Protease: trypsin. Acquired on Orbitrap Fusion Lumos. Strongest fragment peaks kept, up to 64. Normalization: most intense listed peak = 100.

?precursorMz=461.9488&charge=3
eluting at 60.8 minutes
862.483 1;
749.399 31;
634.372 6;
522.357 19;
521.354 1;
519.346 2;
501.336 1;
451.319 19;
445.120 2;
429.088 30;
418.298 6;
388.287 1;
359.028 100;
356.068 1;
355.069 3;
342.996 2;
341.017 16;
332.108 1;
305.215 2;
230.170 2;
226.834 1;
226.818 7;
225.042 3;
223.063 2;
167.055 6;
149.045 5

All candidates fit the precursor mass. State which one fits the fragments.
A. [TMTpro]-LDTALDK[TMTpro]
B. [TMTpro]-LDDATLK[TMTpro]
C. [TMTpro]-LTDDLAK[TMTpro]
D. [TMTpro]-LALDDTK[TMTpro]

[TMTpro]-LTDDLAK[TMTpro], candidate C.

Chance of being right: 99%
Fragment annotation: intact tag 305.215; internal TDD 332.108; b(1) 418.298; y(1) 451.319; b(2)-H2O 501.336; b(2) 519.346; y(2) 522.357; b(3) 634.372; b(4) 749.399; b(5) 862.483